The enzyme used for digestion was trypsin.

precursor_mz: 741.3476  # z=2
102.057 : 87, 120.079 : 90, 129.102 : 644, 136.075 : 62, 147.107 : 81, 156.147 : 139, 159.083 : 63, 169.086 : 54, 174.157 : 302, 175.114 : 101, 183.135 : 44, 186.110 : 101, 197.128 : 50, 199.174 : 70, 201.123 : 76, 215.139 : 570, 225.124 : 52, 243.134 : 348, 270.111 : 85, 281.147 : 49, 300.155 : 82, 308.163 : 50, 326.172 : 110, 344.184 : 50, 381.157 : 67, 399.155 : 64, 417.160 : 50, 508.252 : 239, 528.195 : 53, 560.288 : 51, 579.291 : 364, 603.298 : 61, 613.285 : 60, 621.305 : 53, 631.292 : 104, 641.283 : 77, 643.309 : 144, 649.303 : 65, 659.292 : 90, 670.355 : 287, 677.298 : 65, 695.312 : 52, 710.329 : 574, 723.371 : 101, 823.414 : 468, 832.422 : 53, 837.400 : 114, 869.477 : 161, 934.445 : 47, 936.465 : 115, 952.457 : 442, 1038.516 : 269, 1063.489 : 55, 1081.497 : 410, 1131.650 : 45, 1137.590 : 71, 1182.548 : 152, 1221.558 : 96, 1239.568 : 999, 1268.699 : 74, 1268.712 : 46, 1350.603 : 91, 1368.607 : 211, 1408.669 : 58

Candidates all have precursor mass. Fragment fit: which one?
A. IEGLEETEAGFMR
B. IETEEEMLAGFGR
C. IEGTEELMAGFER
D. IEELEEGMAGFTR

Option C. Series b and y, matched ions: 6 for A, 4 for B, 12 for C and 3 for D.

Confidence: 99%
Marked peaks:
508.252 → y4
579.291 → y5
710.329 → y6
823.414 → y7
952.457 → y8
1081.497 → y9
1182.548 → y10
1239.568 → y11
1368.607 → y12
243.134 → b2
300.155 → b3
659.292 → b6
934.445 → y8-H2O
1063.489 → y9-H2O
1221.558 → y11-H2O
1350.603 → y12-H2O
225.124 → b2-H2O
641.283 → b6-H2O
215.139 → a2
631.292 → a6
417.160 → int(EGTE)
102.057 → imm. E
120.079 → imm. F